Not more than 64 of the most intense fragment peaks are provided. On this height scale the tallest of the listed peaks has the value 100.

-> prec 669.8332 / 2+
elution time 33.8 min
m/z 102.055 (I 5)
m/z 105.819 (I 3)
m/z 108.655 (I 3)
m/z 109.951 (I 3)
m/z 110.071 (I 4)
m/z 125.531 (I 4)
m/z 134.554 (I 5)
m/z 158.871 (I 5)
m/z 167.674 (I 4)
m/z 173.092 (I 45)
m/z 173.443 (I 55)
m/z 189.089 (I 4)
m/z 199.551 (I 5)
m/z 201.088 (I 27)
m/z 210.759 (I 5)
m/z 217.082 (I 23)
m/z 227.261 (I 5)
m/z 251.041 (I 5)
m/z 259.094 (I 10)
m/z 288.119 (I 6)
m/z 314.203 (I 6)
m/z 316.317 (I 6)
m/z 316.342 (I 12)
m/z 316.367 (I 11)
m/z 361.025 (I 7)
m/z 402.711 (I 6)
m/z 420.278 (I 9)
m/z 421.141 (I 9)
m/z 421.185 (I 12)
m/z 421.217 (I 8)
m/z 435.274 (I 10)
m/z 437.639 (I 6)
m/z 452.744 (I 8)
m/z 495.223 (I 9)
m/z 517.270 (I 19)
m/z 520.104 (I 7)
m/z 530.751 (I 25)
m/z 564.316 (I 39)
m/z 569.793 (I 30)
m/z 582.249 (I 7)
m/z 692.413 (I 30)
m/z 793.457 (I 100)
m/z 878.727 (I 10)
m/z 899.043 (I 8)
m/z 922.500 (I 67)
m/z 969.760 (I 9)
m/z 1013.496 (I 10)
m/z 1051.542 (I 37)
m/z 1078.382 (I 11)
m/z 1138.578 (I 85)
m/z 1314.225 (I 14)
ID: AESEETKERLF (very strong, 99%)
Modifications: none
Molecular formula: C57H91N15O22
Monoisotopic mass: 1337.6463 Da
Bond coverage: 8 of 10
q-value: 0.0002
Protein match: Signal recognition particle subunit SRP68 (SRP68, Q9UHB9)
Order taken from the database: A1-E2, L10-F11
Fragment matches:
102.055  Imm-E
173.092  a2
189.089  internal ES-CO
201.088  b2
217.082  internal ES
259.094  internal EE
288.119  b3
435.274  y3
452.744  y7-H2O^2
517.270  y8-H2O^2
530.751  b9^2
564.316  y4
569.793  y9^2
692.413  y5
793.457  y6
922.500  y7
1051.542  y8
1138.578  y9

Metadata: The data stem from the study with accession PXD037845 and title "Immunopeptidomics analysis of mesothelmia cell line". Source species: Homo sapiens. No digest: the peptides were measured without adding a protease. Data acquired on Orbitrap Fusion.